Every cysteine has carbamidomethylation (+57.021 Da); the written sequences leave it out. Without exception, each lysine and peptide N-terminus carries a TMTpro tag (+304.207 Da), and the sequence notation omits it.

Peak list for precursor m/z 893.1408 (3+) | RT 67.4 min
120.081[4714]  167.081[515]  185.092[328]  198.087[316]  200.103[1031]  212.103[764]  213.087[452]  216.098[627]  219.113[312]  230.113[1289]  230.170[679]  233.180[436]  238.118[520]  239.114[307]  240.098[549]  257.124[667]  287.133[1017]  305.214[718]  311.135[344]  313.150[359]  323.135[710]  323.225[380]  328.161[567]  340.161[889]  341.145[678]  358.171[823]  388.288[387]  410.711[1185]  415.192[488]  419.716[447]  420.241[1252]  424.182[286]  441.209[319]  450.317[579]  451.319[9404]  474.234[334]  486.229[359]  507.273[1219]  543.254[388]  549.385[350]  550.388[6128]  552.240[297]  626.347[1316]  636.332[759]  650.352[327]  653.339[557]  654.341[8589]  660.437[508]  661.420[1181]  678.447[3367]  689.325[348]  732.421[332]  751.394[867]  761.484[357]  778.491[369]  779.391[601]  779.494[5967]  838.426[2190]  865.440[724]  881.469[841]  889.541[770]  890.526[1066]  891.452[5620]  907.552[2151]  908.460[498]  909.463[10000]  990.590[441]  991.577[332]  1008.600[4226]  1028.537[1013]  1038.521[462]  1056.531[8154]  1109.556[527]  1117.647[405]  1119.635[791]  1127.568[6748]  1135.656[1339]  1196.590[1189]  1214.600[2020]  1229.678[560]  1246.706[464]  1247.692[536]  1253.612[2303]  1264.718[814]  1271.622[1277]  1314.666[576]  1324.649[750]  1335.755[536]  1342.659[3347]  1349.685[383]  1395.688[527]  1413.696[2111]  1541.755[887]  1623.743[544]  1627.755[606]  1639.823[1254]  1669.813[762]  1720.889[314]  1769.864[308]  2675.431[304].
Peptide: DSFPSAFASGAAQQTQTQVK (99%)
Mods: only the fixed ones
Formula: C105[13C]14H187N27[15N]4O38
Monoisotopic mass: 2676.4004 Da
Precursor mass error: +0.0 ppm
Source protein: Synergin gamma (Synrg, Q9JKC9)
Protein positions: 684-703
Protein's organism: Rattus norvegicus
Neutral mass: 2676.401 Da
Order not fixed by the main ion series: none
Ion assignments:
ion	m/z
y1 +K	451.32
y2 +V	550.39
y3 +Q	678.45
y4 +T	779.49
y5 +Q	907.55
y6 +T	1008.60
y8 +QQ	1264.72
y9 +A	1335.76
b1 +D	420.24
b2 +S	507.27
b3 +F	654.34
b4 +P	751.39
b5 +S	838.43
b6 +A	909.46
b7 +F	1056.53
b8 +A	1127.57
b9 +S	1214.60
b10 +G	1271.62
b11 +A	1342.66
b12 +A	1413.70
b13 +Q	1541.76
b14 +Q	1669.81
y3-H2O	660.44
y3-NH3	661.42
y4-H2O	761.48
y5-H2O	889.54
y5-NH3	890.53
y6-H2O	990.59
y6-NH3	991.58
y7-NH3	1119.64
y8-H2O	1246.71
y8-NH3	1247.69
b3-H2O	636.33
b6-H2O	891.45
b7-H2O	1038.52
b8-H2O	1109.56
b9-H2O	1196.59
b10-H2O	1253.61
b11-H2O	1324.65
b12-H2O	1395.69
a3	626.35
a6	881.47
a7	1028.54
a11	1314.67
int PS-H2O	167.08
int PS	185.09
int ASG-H2O	198.09
int AQ	200.10
int QT-H2O	212.10
int ASG	216.10
int AF	219.11
int QT	230.11
int QQ	257.12
int ASGA	287.13
int AQQ	328.16
int QQT-H2O	340.16
int QQT	358.17
int PSAFA	474.23
int QQTQ	486.23
imm F	120.08
whole tag	305.21

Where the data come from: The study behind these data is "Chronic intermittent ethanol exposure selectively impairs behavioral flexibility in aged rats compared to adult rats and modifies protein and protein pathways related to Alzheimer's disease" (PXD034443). The sample analysed here came from Rattus norvegicus. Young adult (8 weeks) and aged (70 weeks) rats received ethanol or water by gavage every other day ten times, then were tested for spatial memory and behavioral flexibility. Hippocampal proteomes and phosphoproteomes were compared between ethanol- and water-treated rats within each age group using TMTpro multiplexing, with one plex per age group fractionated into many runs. Recorded for this sample: material: hippocampus; time: aged (70 weeks old at start); tmt mix: ethanol gavage and water gavage rats; fraction: 17. The proteins were cleaved with trypsin. Analysis was carried out on Q Exactive HF.